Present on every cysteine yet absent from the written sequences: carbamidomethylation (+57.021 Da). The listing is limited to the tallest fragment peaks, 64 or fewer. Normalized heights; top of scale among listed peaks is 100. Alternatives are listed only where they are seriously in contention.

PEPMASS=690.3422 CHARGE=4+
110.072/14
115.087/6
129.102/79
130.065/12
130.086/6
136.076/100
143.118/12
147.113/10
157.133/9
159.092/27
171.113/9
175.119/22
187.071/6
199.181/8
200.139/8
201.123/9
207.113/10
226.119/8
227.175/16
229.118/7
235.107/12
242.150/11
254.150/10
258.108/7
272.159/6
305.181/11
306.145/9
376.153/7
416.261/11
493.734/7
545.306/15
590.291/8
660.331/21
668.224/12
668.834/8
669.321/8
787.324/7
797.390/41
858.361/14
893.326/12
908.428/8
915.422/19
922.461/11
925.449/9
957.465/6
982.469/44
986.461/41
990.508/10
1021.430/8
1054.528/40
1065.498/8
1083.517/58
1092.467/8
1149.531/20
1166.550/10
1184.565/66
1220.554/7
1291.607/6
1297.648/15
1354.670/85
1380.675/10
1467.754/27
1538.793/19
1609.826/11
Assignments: y1 +R (175.119) | y4 +AAV (416.261) | y5 +E (545.306) | y6 +D (660.331) | y7 +H (797.390) | y8 +Q (925.449) | y9 +G (982.469) | y10 +T (1083.517) | y11 +T (1184.565) | y12 +L (1297.648) | y13 +G (1354.670) | y14 +L (1467.754) | y15 +A (1538.793) | y16 +A (1609.826) | y18 2+ +AY (922.461) | b9 (915.422) | b10 +A (986.461) | b10 2+ (493.734) | b11 +Y (1149.531) | b12 +A (1220.554) | b13 +A (1291.607) | y8-NH3 (908.428) | y10-H2O (1065.498) | y11-H2O (1166.550) | y13-H2O 2+ (668.834) | y13-NH3 2+ (669.321) | internal LG-CO (143.118) | internal LG (171.113) | internal GE (187.071) | internal AY-CO (207.113) | internal AY (235.107) | internal ALG (242.150) | internal GLT-H2O (254.150) | internal AGE (258.108) | internal GLT (272.159) | internal AYA (306.145) | imm(H) (110.072) | imm(Y) (136.076)
First choice: KPPSM(+15.99)TAGEAYAALGLTTGQHDEAAVR
Chance of being right: 0.99
Next best: none
Chemical formula: C117H188N34O41S
Theoretical neutral mass: 2757.3392 Da
Explained intensity: 69%
Cleavages seen: 16 of 26

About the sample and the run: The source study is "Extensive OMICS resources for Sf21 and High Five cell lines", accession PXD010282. Organisms in this study: Spodoptera frugiperda and Trichoplusia ni. Conditions of this sample: strain: Sf21; material: cells; extract: tryptic peptides, high pH reversed-phase prefractionated; method: MaxQuant Andromeda peak list, HCD FTMS. Digestion: trypsin. Processing: isotope clusters collapsed and converted to charge 1; other peaks left as measured.